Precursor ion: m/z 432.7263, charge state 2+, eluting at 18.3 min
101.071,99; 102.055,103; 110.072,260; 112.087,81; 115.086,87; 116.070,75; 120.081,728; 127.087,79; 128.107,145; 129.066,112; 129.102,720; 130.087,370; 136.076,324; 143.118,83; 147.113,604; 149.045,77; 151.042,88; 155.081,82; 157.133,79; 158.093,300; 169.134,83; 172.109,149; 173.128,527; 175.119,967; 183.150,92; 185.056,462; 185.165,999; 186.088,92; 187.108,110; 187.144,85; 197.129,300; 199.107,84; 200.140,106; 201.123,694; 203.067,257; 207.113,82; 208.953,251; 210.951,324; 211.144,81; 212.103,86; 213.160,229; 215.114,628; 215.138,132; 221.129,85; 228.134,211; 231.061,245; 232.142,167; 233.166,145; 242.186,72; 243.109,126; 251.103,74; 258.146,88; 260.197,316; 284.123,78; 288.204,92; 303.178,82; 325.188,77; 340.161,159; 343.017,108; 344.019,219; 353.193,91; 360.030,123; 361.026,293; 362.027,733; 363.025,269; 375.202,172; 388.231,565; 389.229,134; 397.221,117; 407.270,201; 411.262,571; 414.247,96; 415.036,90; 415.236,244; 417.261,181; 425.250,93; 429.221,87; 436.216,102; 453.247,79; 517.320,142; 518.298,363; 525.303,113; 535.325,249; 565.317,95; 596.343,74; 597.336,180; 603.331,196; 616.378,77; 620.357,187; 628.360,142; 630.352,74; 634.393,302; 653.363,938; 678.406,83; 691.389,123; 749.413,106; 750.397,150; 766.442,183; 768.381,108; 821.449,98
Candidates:
1. DDVQFLK: 99%
PTMs: none
Calculated monoisotopic mass: 863.4389 Da
Precursor error: -1.0 ppm
Organism: Vibrio cholerae
Precursor neutral mass: 863.438 Da
Order taken from the database: none
Matched peaks:
| m/z | ion |
|---|---|
| 147.11 | y1 |
| 260.20 | y2 |
| 407.27 | y3 |
| 535.33 | y4 |
| 634.39 | y5 |
| 749.41 | y6 |
| 231.06 | b2 |
| 129.10 | y1-H2O |
| 130.09 | y1-NH3 |
| 242.19 | y2-H2O |
| 518.30 | y4-NH3 |
| 203.07 | a2 |
| 101.07 | imm. Q |
| 120.08 | imm. F |

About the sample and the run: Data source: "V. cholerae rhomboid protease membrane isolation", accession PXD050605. Origin (species): Vibrio cholerae O1 biovar El Tor str. N16961. The digest was prepared with trypsin. The measurements were made on Orbitrap Fusion Lumos.